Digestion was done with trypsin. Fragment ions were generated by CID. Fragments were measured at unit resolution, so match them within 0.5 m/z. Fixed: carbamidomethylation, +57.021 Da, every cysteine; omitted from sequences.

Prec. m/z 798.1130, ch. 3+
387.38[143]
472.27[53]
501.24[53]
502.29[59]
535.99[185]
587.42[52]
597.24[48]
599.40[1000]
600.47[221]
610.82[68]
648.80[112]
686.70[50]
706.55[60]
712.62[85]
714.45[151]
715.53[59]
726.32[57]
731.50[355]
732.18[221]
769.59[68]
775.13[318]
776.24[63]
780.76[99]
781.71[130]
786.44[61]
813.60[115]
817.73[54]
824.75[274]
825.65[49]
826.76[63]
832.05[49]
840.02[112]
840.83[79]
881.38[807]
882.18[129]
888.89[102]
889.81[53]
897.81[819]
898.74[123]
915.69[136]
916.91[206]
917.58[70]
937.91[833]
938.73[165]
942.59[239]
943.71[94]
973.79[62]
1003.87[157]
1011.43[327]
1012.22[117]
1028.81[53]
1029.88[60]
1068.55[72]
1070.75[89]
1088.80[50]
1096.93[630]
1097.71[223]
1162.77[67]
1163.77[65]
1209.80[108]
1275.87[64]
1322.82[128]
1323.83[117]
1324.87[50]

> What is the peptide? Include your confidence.
SLGNFILVHDIIKEVDPDVLR - 99%

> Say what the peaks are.
387.38 is y3; 501.24 is b5-H2O; 535.99 is y9++; 599.40 is y5; 600.47 is y5 isotope; 648.80 is y11++; 706.55 is y12++; 712.62 is y18+++; 714.45 is y6; 715.53 is y6 isotope; 731.50 is y19+++; 775.13 is y13++; 781.71 is b14-H2O++; 813.60 is y7; 824.75 is y14++; 840.02 is b15++; 881.38 is y15++; 897.81 is b16++; 937.91 is y16++; 942.59 is y8; 943.71 is y8 isotope; 1003.87 is b18++; 1011.43 is y17++; 1070.75 is y9; 1096.93 is y19++; 1209.80 is b11; 1322.82 is b12; 1323.83 is b12 isotope

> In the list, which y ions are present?
y3, y5, y6, y7, y8, y9, y11, y12, y13, y14, y15, y16, y17, y18 and y19.

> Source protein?
Cysteine--tRNA ligase (cysS, A6QEI2), residues 269 to 289.